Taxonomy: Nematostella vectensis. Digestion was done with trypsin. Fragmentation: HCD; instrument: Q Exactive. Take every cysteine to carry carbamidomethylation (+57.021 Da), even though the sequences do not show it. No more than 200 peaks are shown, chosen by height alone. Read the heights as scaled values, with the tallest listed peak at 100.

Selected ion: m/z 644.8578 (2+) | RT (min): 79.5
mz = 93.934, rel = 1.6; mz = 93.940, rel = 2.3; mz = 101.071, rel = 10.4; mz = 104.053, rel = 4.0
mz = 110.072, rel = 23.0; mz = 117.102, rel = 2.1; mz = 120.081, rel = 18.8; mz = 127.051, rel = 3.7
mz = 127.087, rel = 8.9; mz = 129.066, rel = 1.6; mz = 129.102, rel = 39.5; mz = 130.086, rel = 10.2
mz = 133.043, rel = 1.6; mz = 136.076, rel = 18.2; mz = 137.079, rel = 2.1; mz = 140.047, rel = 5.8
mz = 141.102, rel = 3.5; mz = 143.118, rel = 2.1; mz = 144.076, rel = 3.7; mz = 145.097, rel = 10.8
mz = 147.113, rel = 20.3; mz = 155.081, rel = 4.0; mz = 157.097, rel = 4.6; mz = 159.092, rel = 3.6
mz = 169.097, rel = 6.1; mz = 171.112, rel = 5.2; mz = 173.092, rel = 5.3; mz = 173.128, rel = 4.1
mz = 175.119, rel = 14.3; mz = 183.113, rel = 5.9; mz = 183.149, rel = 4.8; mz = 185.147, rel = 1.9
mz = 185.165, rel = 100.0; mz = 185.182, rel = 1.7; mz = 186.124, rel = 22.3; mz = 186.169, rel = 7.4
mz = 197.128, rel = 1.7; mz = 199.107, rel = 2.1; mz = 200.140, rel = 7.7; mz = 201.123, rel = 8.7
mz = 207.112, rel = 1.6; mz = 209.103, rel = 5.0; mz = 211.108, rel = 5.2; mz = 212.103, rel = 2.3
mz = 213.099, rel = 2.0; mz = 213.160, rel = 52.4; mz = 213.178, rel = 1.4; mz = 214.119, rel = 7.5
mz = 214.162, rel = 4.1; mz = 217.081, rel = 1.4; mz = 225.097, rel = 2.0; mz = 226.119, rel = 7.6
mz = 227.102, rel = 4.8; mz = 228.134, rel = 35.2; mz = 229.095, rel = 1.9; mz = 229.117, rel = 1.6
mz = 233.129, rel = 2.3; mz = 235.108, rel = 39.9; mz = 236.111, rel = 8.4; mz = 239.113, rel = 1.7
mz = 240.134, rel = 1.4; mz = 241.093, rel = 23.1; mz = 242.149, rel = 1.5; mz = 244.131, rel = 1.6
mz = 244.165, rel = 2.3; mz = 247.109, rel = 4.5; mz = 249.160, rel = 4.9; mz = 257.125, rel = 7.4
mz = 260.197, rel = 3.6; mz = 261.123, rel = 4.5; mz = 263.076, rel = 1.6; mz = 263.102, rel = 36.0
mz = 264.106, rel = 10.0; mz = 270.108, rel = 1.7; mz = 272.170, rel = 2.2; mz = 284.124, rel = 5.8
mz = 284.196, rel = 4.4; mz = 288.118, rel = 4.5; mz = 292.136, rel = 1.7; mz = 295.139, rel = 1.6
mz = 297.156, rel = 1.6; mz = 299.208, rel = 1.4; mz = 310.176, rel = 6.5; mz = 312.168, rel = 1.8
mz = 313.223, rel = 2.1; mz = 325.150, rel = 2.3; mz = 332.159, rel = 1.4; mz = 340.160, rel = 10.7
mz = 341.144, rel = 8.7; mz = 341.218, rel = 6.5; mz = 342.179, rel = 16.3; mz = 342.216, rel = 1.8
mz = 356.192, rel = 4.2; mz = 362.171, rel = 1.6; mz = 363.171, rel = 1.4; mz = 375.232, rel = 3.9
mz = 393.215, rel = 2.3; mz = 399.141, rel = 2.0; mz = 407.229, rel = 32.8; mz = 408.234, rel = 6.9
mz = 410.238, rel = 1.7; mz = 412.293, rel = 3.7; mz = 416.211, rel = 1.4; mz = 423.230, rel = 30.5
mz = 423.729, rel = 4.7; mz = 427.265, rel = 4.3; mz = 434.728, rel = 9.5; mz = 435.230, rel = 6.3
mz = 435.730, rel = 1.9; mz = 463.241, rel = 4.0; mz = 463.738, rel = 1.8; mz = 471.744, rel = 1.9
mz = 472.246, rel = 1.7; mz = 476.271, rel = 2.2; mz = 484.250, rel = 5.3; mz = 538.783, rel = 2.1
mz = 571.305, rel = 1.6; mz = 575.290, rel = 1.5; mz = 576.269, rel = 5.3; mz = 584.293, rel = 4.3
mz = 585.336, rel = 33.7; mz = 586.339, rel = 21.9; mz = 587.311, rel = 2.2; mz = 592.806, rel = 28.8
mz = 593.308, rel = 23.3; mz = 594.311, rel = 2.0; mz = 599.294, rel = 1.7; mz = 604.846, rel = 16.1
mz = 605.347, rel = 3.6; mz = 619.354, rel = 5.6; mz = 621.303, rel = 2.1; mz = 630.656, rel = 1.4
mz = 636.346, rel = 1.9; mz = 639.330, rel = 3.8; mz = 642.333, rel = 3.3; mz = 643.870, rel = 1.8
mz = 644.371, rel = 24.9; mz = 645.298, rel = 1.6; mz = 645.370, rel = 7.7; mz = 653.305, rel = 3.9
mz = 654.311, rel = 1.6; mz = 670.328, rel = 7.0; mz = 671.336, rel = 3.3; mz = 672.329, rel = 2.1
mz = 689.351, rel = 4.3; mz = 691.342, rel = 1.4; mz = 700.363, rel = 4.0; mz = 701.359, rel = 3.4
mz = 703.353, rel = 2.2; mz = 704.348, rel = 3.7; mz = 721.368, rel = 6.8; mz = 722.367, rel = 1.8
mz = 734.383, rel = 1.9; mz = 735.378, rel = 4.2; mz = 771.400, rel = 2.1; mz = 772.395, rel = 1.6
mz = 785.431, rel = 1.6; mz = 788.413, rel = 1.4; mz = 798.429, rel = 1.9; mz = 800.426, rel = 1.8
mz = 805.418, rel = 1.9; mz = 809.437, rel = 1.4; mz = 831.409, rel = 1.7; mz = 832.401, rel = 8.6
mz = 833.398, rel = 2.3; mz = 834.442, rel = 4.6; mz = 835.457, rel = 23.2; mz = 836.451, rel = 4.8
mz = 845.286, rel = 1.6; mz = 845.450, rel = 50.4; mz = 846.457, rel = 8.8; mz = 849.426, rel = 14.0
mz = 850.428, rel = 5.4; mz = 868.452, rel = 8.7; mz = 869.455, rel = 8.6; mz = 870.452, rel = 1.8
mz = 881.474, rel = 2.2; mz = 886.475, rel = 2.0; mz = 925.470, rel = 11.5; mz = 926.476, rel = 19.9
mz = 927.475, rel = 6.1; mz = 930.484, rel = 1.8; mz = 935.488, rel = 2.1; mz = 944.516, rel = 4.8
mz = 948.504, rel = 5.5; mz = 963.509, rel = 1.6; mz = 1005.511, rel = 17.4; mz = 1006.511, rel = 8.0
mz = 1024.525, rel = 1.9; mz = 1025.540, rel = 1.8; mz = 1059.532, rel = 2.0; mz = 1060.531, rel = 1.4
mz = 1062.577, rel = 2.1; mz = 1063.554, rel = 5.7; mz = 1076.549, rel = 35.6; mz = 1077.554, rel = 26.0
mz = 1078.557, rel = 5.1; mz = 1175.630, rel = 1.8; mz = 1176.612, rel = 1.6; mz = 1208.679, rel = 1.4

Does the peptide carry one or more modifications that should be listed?
Negative.

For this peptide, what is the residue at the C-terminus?
K, that is, lysine.

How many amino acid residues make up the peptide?
The peptide has 11 residues.

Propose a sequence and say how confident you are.
- LVAGVQQWPYK [0.99]

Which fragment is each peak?
101.071 = Imm-Q, 129.102 = y1-H2O, 130.086 = y1-NH3, 136.076 = Imm-Y, 137.079 = Imm-Y isotope, 147.113 = y1, 159.092 = Imm-W, 185.165 = a2, 186.169 = a2 isotope, 213.160 = b2, 214.162 = b2 isotope, 228.134 = internal VAG, 284.196 = b3, 310.176 = y2, 313.223 = a4, 341.218 = b4, 356.192 = internal VQQ, 407.229 = y3, 408.234 = y3 isotope, 538.783 = y9 2+, 636.346 = parent-NH3 2+, 721.368 = y5, 722.367 = y5 isotope, 832.401 = y6-NH3, 833.398 = y6-NH3 isotope, 849.426 = y6, 850.428 = y6 isotope, 1005.511 = y8, 1006.511 = y8 isotope, 1059.532 = y9-NH3, 1060.531 = y9-NH3 isotope, 1076.549 = y9, 1077.554 = y9 isotope, 1078.557 = y9 2nd isotope, 1175.630 = y10

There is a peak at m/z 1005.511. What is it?
The annotation at m/z 1005.511 is y8, which stands for the last 8 residues (GVQQWPYK), charge 1+.

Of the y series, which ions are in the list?
y1, y2, y3, y5, y6, y8, y9 and y10.